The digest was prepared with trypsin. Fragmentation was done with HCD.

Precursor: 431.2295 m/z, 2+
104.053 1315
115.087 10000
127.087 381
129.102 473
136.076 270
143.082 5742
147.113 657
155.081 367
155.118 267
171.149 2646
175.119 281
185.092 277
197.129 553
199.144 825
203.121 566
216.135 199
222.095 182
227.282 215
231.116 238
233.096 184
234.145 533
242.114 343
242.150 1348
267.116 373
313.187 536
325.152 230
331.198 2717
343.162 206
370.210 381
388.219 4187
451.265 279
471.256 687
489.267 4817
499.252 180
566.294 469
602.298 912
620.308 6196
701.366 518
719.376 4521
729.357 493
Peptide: [+43.0058]-VVMTGPSK
Probability correct: 0.90
Formula: C36H64N10O12S
Theoretical neutral mass: 860.4426 Da
Precursor error: +2.2 ppm
Bond coverage: 7 of 7
Measured neutral mass: 860.444 Da
Fragment ions:
104.053 1315 immonium M
115.087 10000 a1
127.087 381 internal GP-CO
129.102 473 y1-H2O
136.076 270 none
143.082 5742 b1
147.113 657 y1
155.081 367 internal GP
155.118 267 none
171.149 2646 none
175.119 281 none
185.092 277 internal PS
197.129 553 none
199.144 825 none
203.121 566 internal VM-CO
216.135 199 y2-H2O
222.095 182 none
227.282 215 none
231.116 238 internal VM
233.096 184 internal MT
234.145 533 y2
242.114 343 internal GPS
242.150 1348 b2
267.116 373 none
313.187 536 y3-H2O
325.152 230 none
331.198 2717 y3
343.162 206 internal TGPS
370.210 381 y4-H2O
388.219 4187 y4
451.265 279 none
471.256 687 y5-H2O
489.267 4817 y5
499.252 180 none
566.294 469 none
602.298 912 y6-H2O
620.308 6196 y6
701.366 518 y7-H2O
719.376 4521 y7
729.357 493 none